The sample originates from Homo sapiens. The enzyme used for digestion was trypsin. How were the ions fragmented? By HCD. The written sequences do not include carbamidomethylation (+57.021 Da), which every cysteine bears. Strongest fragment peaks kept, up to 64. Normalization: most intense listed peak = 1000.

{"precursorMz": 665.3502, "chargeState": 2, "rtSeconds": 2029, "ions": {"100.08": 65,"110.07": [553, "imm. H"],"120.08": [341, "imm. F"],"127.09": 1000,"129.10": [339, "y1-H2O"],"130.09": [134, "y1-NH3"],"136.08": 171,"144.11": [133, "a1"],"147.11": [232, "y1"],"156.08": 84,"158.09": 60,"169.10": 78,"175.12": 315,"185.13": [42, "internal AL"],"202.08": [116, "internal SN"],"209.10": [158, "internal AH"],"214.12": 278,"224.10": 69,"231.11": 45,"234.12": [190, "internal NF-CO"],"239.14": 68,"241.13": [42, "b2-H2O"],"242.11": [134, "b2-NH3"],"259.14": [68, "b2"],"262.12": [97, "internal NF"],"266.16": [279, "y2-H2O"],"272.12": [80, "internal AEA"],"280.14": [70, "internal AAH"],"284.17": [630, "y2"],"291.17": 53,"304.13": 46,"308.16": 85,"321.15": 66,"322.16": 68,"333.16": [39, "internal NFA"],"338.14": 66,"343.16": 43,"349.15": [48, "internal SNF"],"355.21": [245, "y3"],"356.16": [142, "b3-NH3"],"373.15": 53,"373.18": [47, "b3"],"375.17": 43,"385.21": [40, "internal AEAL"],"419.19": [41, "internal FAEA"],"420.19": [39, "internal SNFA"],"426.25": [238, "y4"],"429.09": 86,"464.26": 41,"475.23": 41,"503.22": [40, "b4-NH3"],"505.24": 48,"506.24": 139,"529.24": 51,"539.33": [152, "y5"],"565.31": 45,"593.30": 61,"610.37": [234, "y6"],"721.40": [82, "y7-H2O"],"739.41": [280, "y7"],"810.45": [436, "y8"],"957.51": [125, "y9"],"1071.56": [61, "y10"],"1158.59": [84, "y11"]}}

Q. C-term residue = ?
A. Lysine (K)

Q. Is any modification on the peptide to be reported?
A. Yes. Modification list: carbamylation on the N-terminus.

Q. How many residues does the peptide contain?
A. Its length is 12 residues.

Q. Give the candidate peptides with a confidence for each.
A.
  [Carbamyl]-KSNFAEALAAHK (confidence 0.99)

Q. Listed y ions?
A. y1, y2, y3, y4, y5, y6, y7, y8, y9, y10 and y11.